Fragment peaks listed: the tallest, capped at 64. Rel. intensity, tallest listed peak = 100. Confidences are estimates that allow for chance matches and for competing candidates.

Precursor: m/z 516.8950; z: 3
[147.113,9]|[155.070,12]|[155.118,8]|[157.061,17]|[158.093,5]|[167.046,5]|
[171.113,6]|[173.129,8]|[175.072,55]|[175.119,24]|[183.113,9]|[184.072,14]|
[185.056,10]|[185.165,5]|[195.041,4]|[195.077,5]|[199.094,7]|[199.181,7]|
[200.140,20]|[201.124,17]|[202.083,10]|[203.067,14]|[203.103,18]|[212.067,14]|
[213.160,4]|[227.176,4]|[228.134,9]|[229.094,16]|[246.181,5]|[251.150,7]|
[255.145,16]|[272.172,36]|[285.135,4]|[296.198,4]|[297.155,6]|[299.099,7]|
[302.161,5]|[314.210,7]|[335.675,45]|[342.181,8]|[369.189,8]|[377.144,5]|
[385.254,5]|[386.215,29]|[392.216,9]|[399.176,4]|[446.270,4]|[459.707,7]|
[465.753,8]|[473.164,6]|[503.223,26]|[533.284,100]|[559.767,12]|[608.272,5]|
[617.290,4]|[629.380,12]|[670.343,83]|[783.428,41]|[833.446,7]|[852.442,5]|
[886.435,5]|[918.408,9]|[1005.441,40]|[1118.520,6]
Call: DSNNLC(+119.00)LHFNPR
Estimated confidence: 0.90
Modified residues: cysteinylation on C6; Matched intensity: 72%; Cleavages seen: 9 of 11; Protein match: Galectin-1 (LGALS1, P09382); Organism: Homo sapiens; Order not fixed by the main ion series: D1-S2
Explained peaks:
[147.113,9] (unknown)|[155.070,12] (unknown)|[155.118,8] (unknown)|[157.061,17] (unknown)|[158.093,5] (y1-NH3+)|[167.046,5] (unknown)|
[171.113,6] (unknown)|[173.129,8] (unknown)|[175.072,55] (a2+)|[175.119,24] (y1+)|[183.113,9] (unknown)|[184.072,14] (internal SN-H2O)|
[185.056,10] (b2-H2O+)|[185.165,5] (unknown)|[195.041,4] (unknown)|[195.077,5] (unknown)|[199.094,7] (unknown)|[199.181,7] (unknown)|
[200.140,20] (internal NL-CO)|[201.124,17] (unknown)|[202.083,10] (internal SN)|[203.067,14] (b2+)|[203.103,18] (unknown)|[212.067,14] (unknown)|
[213.160,4] (unknown)|[227.176,4] (unknown)|[228.134,9] (internal NL)|[229.094,16] (internal NN)|[246.181,5] (unknown)|[251.150,7] (internal LH)|
[255.145,16] (y2-NH3+)|[272.172,36] (y2+)|[285.135,4] (internal HF)|[296.198,4] (unknown)|[297.155,6] (unknown)|[299.099,7] (b3-H2O+)|
[302.161,5] (unknown)|[314.210,7] (unknown)|[335.675,45] (y5++)|[342.181,8] (unknown)|[369.189,8] (y3-NH3+)|[377.144,5] (unknown)|
[385.254,5] (unknown)|[386.215,29] (y3+)|[392.216,9] (y6++)|[399.176,4] (internal HFN)|[446.270,4] (unknown)|[459.707,7] (unknown)|
[465.753,8] (unknown)|[473.164,6] (internal C(+119.00)LH)|[503.223,26] (y7++)|[533.284,100] (y4+)|[559.767,12] (y8++)|[608.272,5] (y9-NH3++)|
[617.290,4] (unknown)|[629.380,12] (unknown)|[670.343,83] (y5+)|[783.428,41] (y6+)|[833.446,7] (unknown)|[852.442,5] (unknown)|
[886.435,5] (unknown)|[918.408,9] (unknown)|[1005.441,40] (y7+)|[1118.520,6] (y8+)

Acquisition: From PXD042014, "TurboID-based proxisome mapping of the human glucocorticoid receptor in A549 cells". This one is from Homo sapiens. Proximity proteomics (TurboID fused to the glucocorticoid receptor) maps the receptor's interactome in A549 lung carcinoma cells after treatment with solvent, the agonist dexamethasone, the antagonist RU486 or the selective modulator dagrocorat. Cells express either a cleavable (T2A) or a non-cleavable (mutated T2A) TurboID-GR construct, with 4 replicates per condition; biotinylated proteins are enriched on streptavidin and analysed label-free. Conditions of this sample: strain: A549; material: cells; extract: streptavidin pull-down of biotinylated proteins. The digest was prepared with trypsin. Fragment spectra were generated by HCD and measured on Q Exactive HF.